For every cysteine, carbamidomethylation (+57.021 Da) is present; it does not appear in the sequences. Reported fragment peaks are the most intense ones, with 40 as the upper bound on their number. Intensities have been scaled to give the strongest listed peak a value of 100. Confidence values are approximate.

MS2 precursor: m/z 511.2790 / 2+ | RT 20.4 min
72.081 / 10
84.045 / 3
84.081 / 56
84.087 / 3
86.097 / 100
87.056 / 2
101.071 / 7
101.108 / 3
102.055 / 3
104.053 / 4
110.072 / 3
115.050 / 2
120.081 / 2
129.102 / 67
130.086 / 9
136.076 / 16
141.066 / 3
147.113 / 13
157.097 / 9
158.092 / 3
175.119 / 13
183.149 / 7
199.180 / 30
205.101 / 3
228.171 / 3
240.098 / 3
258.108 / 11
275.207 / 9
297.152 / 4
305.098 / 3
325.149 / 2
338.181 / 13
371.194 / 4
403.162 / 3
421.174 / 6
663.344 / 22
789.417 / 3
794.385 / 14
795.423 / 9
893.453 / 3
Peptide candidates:
- KVMPVEYR [0.99]
Modified residues: none; Calculated monoisotopic mass: 1020.5426 Da; Matched intensity: 34%; Cleavages seen: 5 of 7; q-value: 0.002; Observed mass: 1020.543 Da
Annotated peaks:
175.119 → y1 +R
338.181 → y2 +Y
663.344 → y5 +PVE
794.385 → y6 +M
893.453 → y7 +V
228.171 → b2 +KV
158.092 → y1-NH3
101.108 → a1
72.081 → imm. V
84.045 → imm. E-H2O
84.081 → imm. K-NH3
102.055 → imm. E
104.053 → imm. M
136.076 → imm. Y

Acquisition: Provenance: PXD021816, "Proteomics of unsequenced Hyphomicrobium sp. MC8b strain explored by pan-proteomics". The sample analysed here came from Hyphomicrobium sp. MC8b. Conditions of this sample: strain: MC8b; material: cells; medium: mineral minimal medium; time: exponential phase; genome: PRJEB40967. Proteolytic enzyme: trypsin. Spectra were acquired on Q Exactive HF.